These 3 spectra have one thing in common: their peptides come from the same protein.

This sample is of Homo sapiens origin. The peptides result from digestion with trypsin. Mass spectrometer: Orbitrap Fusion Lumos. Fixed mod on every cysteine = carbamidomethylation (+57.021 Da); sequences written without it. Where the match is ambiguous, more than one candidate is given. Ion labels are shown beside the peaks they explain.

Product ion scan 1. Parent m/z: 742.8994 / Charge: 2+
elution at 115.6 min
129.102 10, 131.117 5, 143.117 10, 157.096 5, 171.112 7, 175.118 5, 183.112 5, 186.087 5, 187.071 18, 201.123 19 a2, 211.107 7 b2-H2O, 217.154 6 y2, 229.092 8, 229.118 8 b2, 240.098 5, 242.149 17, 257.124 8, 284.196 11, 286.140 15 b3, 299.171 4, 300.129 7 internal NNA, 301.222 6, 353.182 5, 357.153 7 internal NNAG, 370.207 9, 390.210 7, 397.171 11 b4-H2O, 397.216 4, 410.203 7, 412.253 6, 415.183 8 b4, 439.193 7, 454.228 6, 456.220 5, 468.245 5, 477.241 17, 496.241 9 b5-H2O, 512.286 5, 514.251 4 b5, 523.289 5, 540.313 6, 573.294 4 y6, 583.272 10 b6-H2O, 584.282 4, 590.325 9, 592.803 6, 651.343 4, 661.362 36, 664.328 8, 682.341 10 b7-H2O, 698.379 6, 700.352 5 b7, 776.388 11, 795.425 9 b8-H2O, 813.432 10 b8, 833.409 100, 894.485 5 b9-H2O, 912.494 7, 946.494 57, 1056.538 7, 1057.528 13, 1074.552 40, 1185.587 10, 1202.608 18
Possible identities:
* EVGEVSVLVNNAGVV [firm]

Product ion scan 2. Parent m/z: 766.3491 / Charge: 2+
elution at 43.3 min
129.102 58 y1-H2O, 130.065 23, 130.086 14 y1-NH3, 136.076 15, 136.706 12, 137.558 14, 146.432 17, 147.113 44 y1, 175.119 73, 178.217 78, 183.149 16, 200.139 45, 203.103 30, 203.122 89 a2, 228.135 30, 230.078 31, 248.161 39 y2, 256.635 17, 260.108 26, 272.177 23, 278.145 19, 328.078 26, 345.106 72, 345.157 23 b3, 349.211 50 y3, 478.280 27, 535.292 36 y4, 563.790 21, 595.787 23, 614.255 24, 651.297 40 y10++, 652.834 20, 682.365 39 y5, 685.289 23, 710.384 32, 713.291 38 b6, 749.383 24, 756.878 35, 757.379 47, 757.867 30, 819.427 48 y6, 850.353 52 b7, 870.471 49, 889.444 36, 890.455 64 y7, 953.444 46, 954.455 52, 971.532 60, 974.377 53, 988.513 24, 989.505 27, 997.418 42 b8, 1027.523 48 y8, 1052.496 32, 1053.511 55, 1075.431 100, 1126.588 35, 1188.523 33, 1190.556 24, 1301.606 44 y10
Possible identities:
* MVNCHAHFWTTK [firm]

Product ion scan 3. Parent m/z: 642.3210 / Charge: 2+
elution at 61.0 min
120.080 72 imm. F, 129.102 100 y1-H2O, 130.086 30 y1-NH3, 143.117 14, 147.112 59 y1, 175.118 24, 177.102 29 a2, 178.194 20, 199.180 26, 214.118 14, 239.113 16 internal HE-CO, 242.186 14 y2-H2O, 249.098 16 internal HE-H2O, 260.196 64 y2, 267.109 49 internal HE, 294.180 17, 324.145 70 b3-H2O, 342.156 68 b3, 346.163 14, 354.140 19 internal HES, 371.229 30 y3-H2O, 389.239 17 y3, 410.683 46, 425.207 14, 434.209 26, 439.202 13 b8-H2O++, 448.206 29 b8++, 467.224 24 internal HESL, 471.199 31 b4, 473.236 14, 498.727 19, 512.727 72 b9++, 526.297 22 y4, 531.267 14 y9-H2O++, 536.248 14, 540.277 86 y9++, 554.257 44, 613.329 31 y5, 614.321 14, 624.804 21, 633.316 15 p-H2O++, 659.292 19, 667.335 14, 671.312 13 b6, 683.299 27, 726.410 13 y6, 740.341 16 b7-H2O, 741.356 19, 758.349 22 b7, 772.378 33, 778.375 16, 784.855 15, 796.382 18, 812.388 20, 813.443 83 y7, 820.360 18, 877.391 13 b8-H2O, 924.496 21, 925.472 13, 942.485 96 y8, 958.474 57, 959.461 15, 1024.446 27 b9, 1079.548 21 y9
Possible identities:
* GFHESLSHELK [firm]

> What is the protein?
Retinol dehydrogenase 10 (RDH10, Q8IZV5).

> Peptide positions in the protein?
EVGEVSVLVNNAGVV (135-149), MVNCHAHFWTTK (167-178), GFHESLSHELK (219-229).

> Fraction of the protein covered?
The sequence coverage is 38 of 341 residues, equal to 11%.